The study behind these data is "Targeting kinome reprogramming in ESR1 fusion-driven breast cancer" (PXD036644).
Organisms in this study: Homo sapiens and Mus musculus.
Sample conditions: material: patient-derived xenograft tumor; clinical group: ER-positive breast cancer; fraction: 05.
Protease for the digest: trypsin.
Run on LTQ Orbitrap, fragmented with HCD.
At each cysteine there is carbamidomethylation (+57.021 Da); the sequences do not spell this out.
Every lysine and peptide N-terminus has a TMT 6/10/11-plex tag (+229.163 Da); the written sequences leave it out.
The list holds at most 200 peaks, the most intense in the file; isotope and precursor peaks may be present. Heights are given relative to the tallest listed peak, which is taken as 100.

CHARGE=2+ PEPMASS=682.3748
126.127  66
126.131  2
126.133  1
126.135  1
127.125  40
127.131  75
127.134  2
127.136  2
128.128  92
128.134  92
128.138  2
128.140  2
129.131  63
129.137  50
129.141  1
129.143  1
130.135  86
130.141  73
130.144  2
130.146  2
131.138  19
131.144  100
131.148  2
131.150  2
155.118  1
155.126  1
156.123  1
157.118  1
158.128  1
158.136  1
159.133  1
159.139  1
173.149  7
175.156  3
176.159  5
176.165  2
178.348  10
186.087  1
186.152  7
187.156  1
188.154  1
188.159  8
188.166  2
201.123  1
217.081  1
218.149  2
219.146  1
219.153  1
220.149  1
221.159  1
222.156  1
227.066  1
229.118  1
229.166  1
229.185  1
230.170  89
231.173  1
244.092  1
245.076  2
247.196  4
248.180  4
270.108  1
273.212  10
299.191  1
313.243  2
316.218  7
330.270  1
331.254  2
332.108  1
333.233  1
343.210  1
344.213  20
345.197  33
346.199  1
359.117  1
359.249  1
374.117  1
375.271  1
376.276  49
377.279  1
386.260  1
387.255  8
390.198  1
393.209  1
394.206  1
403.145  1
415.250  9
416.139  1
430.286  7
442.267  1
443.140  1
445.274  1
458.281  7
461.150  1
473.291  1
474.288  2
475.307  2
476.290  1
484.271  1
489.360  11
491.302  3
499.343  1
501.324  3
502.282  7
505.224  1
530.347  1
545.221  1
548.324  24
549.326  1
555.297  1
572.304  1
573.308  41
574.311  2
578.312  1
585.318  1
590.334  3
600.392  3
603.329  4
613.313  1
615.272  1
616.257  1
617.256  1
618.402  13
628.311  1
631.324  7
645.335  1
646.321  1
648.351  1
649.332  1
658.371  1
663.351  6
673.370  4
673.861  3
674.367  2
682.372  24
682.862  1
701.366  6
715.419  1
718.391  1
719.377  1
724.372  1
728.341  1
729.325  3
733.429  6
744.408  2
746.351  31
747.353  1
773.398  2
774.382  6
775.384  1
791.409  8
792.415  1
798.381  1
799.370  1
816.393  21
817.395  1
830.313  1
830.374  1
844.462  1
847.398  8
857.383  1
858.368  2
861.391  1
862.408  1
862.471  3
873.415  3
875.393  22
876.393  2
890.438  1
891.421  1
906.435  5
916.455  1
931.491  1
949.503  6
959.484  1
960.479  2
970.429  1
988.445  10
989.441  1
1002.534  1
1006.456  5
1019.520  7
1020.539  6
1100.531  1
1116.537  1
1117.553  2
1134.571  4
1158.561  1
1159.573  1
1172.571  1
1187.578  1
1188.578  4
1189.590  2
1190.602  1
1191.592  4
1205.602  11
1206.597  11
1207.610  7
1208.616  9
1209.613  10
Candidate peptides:
  NASEDEIK | confident, 99%
Mods: only the fixed ones
Chemical formula: C52[13C]8H100N12[15N]2O21
Monoisotopic mass: 1362.7397 Da
Intensity explained: 74%
Bonds covered: 7 of 7
Order not shown by the fragments: none
Assignments:
| m/z | ion |
|---|---|
| 126.127 | reporter |
| 126.131 | reporter |
| 126.133 | reporter |
| 126.135 | reporter |
| 127.125 | reporter |
| 127.131 | reporter |
| 127.134 | reporter |
| 127.136 | reporter |
| 128.128 | reporter |
| 128.134 | reporter |
| 128.138 | reporter |
| 128.140 | reporter |
| 129.131 | reporter |
| 129.137 | reporter |
| 129.141 | reporter |
| 129.143 | reporter |
| 130.135 | reporter |
| 130.141 | reporter |
| 130.144 | reporter |
| 130.146 | reporter |
| 131.138 | reporter |
| 131.144 | reporter |
| 131.148 | reporter |
| 131.150 | reporter |
| 230.170 | tag ion |
| 231.173 | tag ion+i |
| 316.218 | a1 |
| 332.108 | internal-SED |
| 344.213 | b1 |
| 359.249 | y1-NH3 |
| 374.117 | internal-EDE |
| 376.276 | y1 |
| 377.279 | y1+i |
| 387.255 | a2 |
| 403.145 | internal-ASED |
| 415.250 | b2 |
| 461.150 | internal-SEDE |
| 474.288 | a3 |
| 484.271 | b3-H2O |
| 489.360 | y2 |
| 502.282 | b3 |
| 600.392 | y3-H2O |
| 603.329 | a4 |
| 613.313 | b4-H2O |
| 618.402 | y3 |
| 631.324 | b4 |
| 673.370 | precursor-H2O^2 |
| 673.861 | precursor-NH3^2 |
| 674.367 | precursor-NH3^2+i |
| 682.372 | precursor^2 |
| 715.419 | y4-H2O |
| 728.341 | b5-H2O |
| 729.325 | b5-NH3 |
| 733.429 | y4 |
| 746.351 | b5 |
| 747.353 | b5+i |
| 844.462 | y5-H2O |
| 847.398 | a6 |
| 857.383 | b6-H2O |
| 858.368 | b6-NH3 |
| 862.471 | y5 |
| 875.393 | b6 |
| 876.393 | b6+i |
| 931.491 | y6-H2O |
| 949.503 | y6 |
| 1002.534 | y7-H2O |
| 1020.539 | y7 |
Likely interfering peptide: DLDQDGDK/2 at m/z 682.36, with b2 458.281, y2 491.302, y3 548.324, b3 573.308, y4 663.351, b4 701.366, y5 791.409, b5 816.393, b6 873.415, y6 906.435, b7 988.445, y7 1019.520